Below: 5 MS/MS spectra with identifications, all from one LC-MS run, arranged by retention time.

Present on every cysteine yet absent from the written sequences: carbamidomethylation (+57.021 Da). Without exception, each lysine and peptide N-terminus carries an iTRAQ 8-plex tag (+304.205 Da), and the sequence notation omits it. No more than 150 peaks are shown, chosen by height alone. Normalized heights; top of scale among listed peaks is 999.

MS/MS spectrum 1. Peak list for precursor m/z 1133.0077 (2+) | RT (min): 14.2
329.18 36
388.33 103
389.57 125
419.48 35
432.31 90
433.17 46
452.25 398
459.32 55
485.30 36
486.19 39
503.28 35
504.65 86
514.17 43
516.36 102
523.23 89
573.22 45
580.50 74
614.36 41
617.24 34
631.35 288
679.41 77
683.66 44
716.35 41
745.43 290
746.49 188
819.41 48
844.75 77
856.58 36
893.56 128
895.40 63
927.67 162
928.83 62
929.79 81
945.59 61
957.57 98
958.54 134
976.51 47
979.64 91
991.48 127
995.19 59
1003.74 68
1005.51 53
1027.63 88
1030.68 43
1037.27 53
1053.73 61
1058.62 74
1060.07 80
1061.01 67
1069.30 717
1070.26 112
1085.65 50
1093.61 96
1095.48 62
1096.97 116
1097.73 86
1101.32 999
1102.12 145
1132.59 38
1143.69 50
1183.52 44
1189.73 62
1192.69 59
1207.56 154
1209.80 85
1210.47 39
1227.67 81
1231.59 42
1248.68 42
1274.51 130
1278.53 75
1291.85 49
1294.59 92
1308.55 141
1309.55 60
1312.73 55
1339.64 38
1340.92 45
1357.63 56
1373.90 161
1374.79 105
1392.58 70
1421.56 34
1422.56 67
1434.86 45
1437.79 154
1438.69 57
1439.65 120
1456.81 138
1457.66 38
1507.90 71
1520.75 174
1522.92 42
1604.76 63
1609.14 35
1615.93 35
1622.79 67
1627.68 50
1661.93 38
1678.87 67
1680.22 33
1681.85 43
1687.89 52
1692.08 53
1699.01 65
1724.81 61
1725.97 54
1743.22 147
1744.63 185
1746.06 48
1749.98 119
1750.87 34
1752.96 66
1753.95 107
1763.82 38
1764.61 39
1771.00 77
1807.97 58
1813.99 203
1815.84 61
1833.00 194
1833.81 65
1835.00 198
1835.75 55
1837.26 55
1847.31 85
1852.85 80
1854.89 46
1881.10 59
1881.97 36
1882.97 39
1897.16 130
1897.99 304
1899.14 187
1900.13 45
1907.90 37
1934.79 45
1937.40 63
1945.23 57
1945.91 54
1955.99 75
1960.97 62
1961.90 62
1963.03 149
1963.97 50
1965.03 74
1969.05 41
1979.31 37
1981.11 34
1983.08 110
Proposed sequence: MAGTM(diox)ETSEM(ox)VNGAAEQR (90%)
Explained peaks:
y3	432.31
y4-H2O	485.30
y4	503.28
y6-NH3	614.36
y6	631.35
y7	745.43
b6	957.57
y9	991.48
a7	1030.68
b7	1058.62
y11	1207.56
b9	1274.51
y12	1308.55
y12 M+1	1309.55
b10	1421.56
y13	1437.79
y13 M+1	1438.69
b11	1520.75
b15-H2O	1815.84
b16-NH3	1945.91
b16	1963.03
b16 M+1	1963.97

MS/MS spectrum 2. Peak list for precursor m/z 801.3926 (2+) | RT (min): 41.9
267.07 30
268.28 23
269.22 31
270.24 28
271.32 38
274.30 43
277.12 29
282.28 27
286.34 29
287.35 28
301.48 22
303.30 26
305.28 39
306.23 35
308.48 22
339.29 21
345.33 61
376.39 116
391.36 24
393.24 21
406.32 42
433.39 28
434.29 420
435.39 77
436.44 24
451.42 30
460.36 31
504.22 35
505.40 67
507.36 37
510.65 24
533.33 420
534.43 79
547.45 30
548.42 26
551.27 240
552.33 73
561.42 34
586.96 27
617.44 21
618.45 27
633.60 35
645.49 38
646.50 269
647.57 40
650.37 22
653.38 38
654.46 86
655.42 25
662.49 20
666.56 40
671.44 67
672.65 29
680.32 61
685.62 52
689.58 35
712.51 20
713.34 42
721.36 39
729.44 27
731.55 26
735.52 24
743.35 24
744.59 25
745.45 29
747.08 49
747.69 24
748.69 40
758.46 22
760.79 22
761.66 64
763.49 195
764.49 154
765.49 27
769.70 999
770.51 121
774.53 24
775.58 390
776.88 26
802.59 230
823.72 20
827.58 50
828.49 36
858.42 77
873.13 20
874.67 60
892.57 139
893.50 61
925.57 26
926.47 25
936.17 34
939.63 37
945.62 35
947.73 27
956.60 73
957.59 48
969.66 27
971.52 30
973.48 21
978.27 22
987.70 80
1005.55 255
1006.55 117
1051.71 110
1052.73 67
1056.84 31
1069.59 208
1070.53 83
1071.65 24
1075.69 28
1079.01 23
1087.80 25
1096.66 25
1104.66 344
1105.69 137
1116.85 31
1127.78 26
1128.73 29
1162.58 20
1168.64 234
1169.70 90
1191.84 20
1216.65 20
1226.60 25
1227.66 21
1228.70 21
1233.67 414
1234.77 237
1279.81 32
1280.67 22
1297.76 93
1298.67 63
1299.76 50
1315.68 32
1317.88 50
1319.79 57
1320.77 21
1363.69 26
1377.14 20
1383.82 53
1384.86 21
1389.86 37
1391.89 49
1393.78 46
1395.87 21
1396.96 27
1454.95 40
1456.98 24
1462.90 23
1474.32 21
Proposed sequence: EVLEM(ox)ESAW(diox)R (85%)
Explained peaks:
y2	393.24
a1	406.32
b1	434.29
b1 M+1	435.39
a2	505.40
b2	533.33
b2 M+1	534.43
y4	551.27
y4 M+1	552.33
b3	646.50
b3 M+1	647.57
y5-H2O	662.49
y5	680.32
b4	775.58
b6	1051.71
b6 M+1	1052.73
y8	1069.59
y8 M+1	1070.53
y9	1168.64
y9 M+1	1169.70

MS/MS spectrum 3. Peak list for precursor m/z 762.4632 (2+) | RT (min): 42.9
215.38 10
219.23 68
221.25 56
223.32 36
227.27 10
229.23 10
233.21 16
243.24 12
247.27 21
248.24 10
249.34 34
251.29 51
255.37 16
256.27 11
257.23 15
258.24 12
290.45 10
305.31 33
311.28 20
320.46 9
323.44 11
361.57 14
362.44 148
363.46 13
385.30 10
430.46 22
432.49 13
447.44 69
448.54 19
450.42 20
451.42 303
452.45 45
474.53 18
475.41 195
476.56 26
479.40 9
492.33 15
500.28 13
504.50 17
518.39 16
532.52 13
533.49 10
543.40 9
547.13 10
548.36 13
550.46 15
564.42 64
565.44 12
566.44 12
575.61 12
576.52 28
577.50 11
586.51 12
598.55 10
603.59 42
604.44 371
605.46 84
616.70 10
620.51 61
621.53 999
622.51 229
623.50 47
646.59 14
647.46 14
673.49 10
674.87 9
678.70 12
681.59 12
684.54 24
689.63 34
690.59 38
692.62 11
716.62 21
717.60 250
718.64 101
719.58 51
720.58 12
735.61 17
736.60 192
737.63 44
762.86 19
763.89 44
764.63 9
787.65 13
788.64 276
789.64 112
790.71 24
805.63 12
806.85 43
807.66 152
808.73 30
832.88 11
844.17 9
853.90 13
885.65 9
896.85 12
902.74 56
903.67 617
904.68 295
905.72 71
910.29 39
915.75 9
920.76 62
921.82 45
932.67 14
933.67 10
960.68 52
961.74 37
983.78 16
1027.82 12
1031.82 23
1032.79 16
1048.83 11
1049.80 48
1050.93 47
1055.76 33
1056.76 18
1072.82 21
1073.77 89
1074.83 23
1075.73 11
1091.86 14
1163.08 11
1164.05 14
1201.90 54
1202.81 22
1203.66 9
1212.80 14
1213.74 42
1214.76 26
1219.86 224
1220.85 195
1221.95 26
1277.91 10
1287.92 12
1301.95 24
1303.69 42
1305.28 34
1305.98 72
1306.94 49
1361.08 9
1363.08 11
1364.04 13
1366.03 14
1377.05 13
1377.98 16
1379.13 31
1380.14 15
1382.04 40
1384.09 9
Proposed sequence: GLELAN(deam)GIK (99%)
Explained peaks:
b1	362.44
b1 M+1	363.46
a2	447.44
y1	451.42
y1 M+1	452.45
b2	475.41
b2 M+1	476.56
y2	564.42
y2 M+1	565.44
a3	576.52
y3-H2O	603.59
b3	604.44
b3 M+1	605.46
y3	621.53
y3 M+1	622.51
a4	689.63
b4	717.60
b4 M+1	718.64
y4	736.60
y4 M+1	737.63
b5	788.64
b5 M+1	789.64
y5	807.66
y5 M+1	808.73
y6-H2O	902.74
b6	903.67
b6 M+1	904.68
y6	920.76
y6 M+1	921.82
b7	960.68
b7 M+1	961.74
y7-H2O	1031.82
y7-H2O M+1	1032.79
y7	1049.80
b8-H2O	1055.76
b8	1073.77
b8 M+1	1074.83

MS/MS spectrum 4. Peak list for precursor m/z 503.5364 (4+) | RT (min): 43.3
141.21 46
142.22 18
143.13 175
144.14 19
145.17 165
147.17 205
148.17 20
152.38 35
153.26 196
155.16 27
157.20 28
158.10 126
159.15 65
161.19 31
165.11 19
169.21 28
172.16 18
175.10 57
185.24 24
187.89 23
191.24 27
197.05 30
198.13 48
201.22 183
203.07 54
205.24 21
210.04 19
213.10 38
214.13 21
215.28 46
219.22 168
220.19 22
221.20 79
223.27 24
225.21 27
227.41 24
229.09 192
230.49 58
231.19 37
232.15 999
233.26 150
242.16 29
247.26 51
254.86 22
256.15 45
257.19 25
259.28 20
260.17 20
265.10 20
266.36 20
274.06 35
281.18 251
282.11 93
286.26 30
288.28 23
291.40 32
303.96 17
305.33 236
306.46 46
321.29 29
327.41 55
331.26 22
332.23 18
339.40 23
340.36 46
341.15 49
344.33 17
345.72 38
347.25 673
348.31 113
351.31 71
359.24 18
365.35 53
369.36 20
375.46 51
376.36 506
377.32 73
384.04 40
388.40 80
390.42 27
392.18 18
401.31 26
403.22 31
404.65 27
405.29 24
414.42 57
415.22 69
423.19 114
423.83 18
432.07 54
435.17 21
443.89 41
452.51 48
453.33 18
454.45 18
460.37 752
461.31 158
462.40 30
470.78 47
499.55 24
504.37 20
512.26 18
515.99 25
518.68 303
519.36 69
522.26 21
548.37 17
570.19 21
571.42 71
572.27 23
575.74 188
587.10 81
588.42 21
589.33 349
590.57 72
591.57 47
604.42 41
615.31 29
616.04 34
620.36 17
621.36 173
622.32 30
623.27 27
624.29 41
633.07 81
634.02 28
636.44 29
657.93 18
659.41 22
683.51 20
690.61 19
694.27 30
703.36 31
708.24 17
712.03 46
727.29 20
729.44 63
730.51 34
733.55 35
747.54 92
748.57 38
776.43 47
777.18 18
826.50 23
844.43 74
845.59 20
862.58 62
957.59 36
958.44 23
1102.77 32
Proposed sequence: ALDKLDGTEIN(deam)GR (99%)
Explained peaks:
y1-NH3	158.10
y1	175.10
y2	232.15
y3	347.25
b1	376.36
b1 M+1	377.32
y4	460.37
y4 M+1	461.31
b4^2+	518.68
b5^2+	575.74
y5	589.33
b3	604.42
b6^2+	633.07
y7	747.54
y7 M+1	748.57

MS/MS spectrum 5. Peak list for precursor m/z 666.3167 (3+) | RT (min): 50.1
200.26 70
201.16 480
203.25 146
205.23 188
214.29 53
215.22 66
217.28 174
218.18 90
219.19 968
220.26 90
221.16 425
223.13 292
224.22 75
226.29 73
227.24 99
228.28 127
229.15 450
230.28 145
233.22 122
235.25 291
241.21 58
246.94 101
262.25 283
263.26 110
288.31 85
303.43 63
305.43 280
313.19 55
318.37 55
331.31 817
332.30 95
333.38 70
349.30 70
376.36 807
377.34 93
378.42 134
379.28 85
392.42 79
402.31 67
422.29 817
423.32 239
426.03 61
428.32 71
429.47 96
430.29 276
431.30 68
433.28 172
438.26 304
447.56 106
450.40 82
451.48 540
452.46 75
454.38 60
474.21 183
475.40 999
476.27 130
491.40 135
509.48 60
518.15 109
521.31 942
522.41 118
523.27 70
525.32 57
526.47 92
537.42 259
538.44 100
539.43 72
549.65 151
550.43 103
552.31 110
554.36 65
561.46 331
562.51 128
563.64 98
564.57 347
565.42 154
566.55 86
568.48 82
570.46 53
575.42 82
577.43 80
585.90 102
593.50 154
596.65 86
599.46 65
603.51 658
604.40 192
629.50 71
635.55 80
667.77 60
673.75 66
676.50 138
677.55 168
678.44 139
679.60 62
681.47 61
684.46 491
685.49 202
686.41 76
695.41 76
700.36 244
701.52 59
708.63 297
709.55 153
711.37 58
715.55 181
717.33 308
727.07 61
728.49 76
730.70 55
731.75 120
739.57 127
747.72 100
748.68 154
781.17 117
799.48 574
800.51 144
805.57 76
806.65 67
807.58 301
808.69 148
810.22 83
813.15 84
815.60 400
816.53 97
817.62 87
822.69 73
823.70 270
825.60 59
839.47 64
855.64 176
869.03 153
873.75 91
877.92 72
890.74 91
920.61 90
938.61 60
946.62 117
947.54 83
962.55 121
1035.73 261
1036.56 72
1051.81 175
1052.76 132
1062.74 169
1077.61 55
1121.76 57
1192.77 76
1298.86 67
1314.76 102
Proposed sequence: AVQGM(diox)LDFDYVCSR (90%)
Explained peaks:
y2	262.25
b1	376.36
b1 M+1	377.34
y3	422.29
y3 M+1	423.32
b2	475.40
b2 M+1	476.27
y4	521.31
y4 M+1	522.41
b7^2+	526.47
b3	603.51
b3 M+1	604.40
y5	684.46
y5 M+1	685.49
y6	799.48
y6 M+1	800.51
b5-H2O	805.57

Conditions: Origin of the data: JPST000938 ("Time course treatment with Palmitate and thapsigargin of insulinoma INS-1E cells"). Origin (species): Rattus rattus. Conditions of this sample: material: INS-1E insulinoma cells; strain: INS-1E. For digestion, trypsin was used. Peptides were fragmented with CID and the spectra were recorded on LTQ Orbitrap Velos. Fragment masses are of low resolution, good to about 0.5 m/z.